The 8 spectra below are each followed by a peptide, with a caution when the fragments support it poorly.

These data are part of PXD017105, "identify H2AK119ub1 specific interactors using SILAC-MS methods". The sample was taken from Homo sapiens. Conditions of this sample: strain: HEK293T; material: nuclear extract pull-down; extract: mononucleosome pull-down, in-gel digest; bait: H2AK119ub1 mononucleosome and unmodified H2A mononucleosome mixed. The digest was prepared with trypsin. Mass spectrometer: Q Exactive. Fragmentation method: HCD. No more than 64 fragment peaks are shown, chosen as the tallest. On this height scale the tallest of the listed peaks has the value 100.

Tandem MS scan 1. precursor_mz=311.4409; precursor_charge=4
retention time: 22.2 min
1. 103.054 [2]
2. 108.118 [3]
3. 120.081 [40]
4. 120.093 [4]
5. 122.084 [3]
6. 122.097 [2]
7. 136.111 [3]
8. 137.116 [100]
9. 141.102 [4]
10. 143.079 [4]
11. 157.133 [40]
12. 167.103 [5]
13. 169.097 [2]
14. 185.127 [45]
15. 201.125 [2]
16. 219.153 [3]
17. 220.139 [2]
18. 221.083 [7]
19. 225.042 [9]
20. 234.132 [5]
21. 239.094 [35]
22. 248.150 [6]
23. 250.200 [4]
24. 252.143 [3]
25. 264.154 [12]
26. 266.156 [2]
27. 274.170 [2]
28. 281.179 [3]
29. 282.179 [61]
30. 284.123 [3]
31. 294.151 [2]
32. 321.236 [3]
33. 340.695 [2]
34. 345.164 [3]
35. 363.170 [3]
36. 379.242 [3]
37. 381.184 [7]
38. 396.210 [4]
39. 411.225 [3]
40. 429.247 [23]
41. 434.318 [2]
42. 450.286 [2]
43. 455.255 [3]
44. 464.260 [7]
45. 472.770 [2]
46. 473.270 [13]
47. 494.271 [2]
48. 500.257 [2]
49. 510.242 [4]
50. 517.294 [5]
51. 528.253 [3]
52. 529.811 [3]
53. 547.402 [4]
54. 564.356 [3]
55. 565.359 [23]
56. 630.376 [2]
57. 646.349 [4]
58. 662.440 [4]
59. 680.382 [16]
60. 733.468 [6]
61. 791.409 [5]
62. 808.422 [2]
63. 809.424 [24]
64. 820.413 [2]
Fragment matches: 120.081 = immonium F, 157.133 = a2, 185.127 = b2, 248.150 = internal K[Label:13C(6)15N(2)]E-H2O, 250.200 = internal LK[Label:13C(6)15N(2)], 252.143 = internal DK[Label:13C(6)15N(2)], 266.156 = internal K[Label:13C(6)15N(2)]E, 282.179 = y2, 321.236 = internal ALK[Label:13C(6)15N(2)], 340.695 = y5 2+, 379.242 = internal LK[Label:13C(6)15N(2)]E, 381.184 = internal K[Label:13C(6)15N(2)]ED, 396.210 = y6-H2O 2+, 429.247 = y3, 434.318 = b4, 464.260 = y7-H2O 2+, 472.770 = b8-NH3 2+, 473.270 = y7 2+, 494.271 = internal LK[Label:13C(6)15N(2)]ED, 517.294 = internal K[Label:13C(6)15N(2)]EDK[Label:13C(6)15N(2)], 528.253 = internal EDK[Label:13C(6)15N(2)]F, 529.811 = b9 2+, 565.359 = y4, 680.382 = y5, 791.409 = y6-H2O, 809.424 = y6
Peptide: LALK[Label:13C(6)15N(2)]EDK[Label:13C(6)15N(2)]FPR[Label:13C(6)15N(4)]
How sure: very strong
Also possible: none found

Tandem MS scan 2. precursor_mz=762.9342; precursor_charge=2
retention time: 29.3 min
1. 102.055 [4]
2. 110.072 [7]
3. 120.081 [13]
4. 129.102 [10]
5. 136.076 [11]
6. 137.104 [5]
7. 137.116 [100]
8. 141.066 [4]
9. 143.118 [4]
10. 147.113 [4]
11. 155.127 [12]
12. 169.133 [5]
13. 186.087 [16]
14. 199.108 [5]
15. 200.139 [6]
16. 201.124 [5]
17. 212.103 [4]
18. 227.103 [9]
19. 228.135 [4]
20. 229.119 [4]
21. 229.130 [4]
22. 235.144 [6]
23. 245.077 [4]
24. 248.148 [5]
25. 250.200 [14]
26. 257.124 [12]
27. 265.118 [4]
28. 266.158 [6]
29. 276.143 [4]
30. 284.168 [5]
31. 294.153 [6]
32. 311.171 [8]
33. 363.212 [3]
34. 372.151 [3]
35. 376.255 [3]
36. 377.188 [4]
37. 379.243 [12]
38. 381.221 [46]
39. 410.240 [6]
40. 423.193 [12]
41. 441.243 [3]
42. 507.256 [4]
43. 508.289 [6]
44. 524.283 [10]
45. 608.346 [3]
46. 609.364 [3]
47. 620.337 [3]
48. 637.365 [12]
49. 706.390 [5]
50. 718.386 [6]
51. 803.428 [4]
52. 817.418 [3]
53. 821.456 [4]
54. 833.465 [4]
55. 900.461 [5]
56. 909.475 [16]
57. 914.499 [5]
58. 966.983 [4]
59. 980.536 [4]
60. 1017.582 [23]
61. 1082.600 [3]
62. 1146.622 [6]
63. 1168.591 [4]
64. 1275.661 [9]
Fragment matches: 102.055 = immonium E, 137.116 = y1-H2O, 155.127 = y1, 250.200 = b2, 266.158 = y2-H2O, 284.168 = y2, 311.171 = internal PVN, 363.212 = y3-H2O, 379.243 = b3, 381.221 = y3, 410.240 = internal PVNV, 441.243 = internal NVNI, 508.289 = b4, 524.283 = internal PVNVN, 608.346 = y5, 637.365 = internal PVNVNI, 706.390 = y12 2+, 821.456 = y7, 1017.582 = y9, 1146.622 = y10, 1275.661 = y11
Peptide: IK[Label:13C(6)15N(2)]EEPVNVNIPEK[Label:13C(6)15N(2)]
How sure: very strong
Also possible: none found

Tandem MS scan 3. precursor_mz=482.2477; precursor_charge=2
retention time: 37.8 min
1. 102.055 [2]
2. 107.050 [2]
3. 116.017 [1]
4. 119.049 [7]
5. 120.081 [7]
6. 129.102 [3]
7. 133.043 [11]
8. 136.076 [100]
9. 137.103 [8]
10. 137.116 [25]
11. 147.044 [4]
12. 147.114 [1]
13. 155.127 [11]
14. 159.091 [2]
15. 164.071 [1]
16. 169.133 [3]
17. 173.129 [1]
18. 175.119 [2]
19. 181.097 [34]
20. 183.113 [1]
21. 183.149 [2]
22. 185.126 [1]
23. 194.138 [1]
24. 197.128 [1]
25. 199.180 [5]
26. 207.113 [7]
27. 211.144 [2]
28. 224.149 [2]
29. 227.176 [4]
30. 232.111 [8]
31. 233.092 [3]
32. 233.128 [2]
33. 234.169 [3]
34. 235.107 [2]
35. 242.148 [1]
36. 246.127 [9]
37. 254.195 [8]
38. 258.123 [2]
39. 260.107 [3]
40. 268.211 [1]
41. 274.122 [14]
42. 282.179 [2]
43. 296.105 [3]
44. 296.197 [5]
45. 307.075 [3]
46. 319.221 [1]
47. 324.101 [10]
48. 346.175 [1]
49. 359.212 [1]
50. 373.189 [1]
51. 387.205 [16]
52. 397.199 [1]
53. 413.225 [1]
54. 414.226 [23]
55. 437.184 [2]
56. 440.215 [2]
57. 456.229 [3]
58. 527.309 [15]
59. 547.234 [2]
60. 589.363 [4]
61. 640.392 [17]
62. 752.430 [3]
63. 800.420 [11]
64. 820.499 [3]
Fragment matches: 133.043 = immonium C(cam), 136.076 = immonium Y, 137.116 = y1-H2O, 155.127 = y1, 199.180 = internal LI-CO, 227.176 = internal LI, 232.111 = internal C[Carbamidomethyl]V-CO, 246.127 = internal C[Carbamidomethyl]L-CO, 254.195 = y2, 260.107 = internal C[Carbamidomethyl]V, 274.122 = internal C[Carbamidomethyl]L, 296.105 = a2, 324.101 = b2, 373.189 = internal IC[Carbamidomethyl]V, 387.205 = internal C[Carbamidomethyl]LI, 397.199 = y3-NH3, 414.226 = y3, 437.184 = b3, 527.309 = y4, 547.234 = internal C[Carbamidomethyl]LIC[Carbamidomethyl], 640.392 = y5, 800.420 = y6
Peptide: YC[Carbamidomethyl]LIC[Carbamidomethyl]VK[Label:13C(6)15N(2)]
How sure: very strong
Also possible: none found

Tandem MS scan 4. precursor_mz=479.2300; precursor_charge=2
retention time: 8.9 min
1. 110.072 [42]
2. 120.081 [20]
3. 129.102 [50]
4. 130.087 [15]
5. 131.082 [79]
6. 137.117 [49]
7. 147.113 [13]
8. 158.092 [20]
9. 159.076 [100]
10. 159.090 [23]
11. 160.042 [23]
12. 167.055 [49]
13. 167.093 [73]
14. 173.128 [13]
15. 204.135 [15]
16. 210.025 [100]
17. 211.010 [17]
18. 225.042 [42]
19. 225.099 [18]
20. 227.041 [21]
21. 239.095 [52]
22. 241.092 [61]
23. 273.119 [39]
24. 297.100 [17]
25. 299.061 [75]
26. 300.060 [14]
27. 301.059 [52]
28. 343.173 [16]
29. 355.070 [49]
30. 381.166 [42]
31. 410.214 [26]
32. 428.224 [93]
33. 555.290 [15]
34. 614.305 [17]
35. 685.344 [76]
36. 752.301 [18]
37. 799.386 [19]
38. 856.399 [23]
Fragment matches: 110.072 = immonium H, 129.102 = y1-H2O, 130.087 = y1-NH3, 131.082 = a2, 147.113 = y1, 159.076 = b2, 159.090 = immonium W, 273.119 = b3, 343.173 = y5 2+, 410.214 = y3-H2O, 428.224 = y3, 614.305 = y4, 685.344 = y5, 799.386 = y6, 856.399 = y7
Peptide: TGNAWH[Carbamidomethyl]SK
How sure: moderate
Also possible: none found

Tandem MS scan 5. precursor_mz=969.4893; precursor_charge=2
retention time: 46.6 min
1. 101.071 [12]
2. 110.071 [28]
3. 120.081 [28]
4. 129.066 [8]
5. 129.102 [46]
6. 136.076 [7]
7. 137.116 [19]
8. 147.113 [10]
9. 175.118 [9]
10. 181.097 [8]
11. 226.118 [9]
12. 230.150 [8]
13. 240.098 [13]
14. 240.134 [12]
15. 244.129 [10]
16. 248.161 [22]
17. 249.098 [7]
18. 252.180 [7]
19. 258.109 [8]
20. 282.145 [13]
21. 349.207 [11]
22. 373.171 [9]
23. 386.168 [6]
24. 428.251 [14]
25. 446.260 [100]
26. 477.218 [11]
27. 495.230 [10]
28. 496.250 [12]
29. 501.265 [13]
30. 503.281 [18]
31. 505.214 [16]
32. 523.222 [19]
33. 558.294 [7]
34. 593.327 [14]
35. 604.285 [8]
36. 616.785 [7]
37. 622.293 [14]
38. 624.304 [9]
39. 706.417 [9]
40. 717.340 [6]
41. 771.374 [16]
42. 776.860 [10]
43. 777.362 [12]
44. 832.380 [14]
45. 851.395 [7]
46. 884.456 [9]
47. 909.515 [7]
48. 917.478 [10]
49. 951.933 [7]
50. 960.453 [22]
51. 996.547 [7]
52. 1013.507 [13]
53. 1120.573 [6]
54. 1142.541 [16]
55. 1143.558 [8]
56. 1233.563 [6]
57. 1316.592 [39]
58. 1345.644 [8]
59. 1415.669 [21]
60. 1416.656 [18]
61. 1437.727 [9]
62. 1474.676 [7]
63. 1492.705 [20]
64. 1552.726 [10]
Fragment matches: 120.081 = immonium F, 129.102 = y1-H2O, 147.113 = y1, 226.118 = b2-H2O, 230.150 = y2-H2O, 244.129 = b2, 248.161 = y2, 349.207 = y3, 373.171 = b3, 428.251 = y4-H2O, 446.260 = y4, 501.265 = b4, 593.327 = y5, 616.785 = b10 2+, 706.417 = y6, 717.340 = b6, 1345.644 = b11, 1492.705 = b12
Peptide: KDEKTDTLED[Carbamidomethyl]LFPTTK
How sure: weak
Also possible: KDEKTDTLE[Carbamidomethyl]DLFPTTK (very weak)

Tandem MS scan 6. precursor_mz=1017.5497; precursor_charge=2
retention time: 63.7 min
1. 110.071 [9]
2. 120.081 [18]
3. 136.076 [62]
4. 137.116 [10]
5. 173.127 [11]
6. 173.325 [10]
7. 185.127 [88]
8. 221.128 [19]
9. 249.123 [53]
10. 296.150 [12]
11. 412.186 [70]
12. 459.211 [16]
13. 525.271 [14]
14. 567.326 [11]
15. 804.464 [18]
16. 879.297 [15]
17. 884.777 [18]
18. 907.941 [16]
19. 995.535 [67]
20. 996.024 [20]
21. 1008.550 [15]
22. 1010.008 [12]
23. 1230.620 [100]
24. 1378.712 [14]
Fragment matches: 120.081 = immonium F, 136.076 = immonium Y, 185.127 = y1, 221.128 = a2, 249.123 = b2, 412.186 = b3, 525.271 = b4, 804.464 = b6, 1008.550 = parent-H2O 2+
Peptide: TFYLIR[Label:13C(6)15N(4)]PASANISLYER[Label:13C(6)15N(4)]
How sure: strong
Also possible: none found

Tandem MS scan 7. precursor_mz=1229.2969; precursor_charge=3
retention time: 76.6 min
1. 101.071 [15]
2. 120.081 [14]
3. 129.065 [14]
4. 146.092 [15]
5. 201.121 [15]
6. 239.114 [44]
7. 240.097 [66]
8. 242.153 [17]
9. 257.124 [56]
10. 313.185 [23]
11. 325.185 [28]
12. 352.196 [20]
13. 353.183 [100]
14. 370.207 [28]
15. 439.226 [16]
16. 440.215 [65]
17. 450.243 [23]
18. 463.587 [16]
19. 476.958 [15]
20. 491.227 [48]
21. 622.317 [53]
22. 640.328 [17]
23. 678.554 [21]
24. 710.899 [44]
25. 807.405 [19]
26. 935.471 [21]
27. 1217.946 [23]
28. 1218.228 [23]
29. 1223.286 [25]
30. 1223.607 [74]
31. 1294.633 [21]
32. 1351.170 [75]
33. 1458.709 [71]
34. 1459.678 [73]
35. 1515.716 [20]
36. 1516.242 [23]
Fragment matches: 101.071 = a1, 129.065 = internal GA, 201.121 = internal LS, 239.114 = b2-H2O, 240.097 = b2-NH3, 257.124 = b2, 313.185 = y3, 352.196 = b3-H2O, 353.183 = b3-NH3, 370.207 = b3, 439.226 = b4-H2O, 440.215 = b4-NH3, 450.243 = y4, 640.328 = b6-NH3, 807.405 = y8, 935.471 = y9, 1223.286 = parent-H2O 3+, 1223.607 = parent-NH3 3+, 1458.709 = y27 2+
Peptide: QQLSSLITDLQSSISNLSQAK[Label:13C(6)15N(2)]EELEQASQAHGAR[Label:13C(6)15N(4)]
How sure: weak
Also possible: none found

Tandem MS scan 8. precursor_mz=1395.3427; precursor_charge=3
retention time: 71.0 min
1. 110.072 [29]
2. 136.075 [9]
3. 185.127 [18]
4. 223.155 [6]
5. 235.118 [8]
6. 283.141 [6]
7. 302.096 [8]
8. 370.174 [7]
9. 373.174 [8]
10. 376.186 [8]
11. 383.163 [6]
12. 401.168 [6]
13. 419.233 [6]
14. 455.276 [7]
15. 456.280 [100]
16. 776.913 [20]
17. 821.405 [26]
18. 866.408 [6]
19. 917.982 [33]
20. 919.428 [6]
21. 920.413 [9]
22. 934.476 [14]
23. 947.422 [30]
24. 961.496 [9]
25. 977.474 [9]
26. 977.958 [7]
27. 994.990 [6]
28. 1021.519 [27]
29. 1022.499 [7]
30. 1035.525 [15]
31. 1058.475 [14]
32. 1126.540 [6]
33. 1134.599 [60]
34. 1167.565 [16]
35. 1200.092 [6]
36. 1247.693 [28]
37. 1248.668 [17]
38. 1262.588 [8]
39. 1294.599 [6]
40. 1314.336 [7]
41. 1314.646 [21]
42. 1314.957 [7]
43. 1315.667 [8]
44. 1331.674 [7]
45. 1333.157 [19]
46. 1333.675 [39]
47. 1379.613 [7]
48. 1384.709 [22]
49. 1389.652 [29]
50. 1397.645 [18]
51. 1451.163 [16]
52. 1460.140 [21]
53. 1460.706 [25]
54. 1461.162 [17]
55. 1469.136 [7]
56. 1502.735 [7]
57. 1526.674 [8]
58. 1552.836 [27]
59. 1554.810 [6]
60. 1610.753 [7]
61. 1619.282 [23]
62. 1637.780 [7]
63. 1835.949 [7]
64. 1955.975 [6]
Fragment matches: 110.072 = immonium H, 136.075 = immonium Y, 185.127 = y1, 235.118 = internal HP, 283.141 = internal PAN, 302.096 = b3, 370.174 = internal SPAN, 383.163 = b4-H2O, 401.168 = b4, 456.280 = y4, 776.913 = y14 2+, 821.405 = y7, 917.982 = y17 2+, 919.428 = a8, 920.413 = b16 2+, 934.476 = y8, 947.422 = b8, 961.496 = y18 2+, 1021.519 = y9, 1058.475 = b18 2+, 1134.599 = y10, 1247.693 = y11, 1379.613 = b12-NH3, 1389.652 = parent-NH3 3+, 1552.836 = y14, 1619.282 = y29 2+
Peptide: EDGVYVFHPHSQPVSC[Carbamidomethyl]LYFSPANPAHILSLSYDGTLR[Label:13C(6)15N(4)]
How sure: strong
Also possible: none found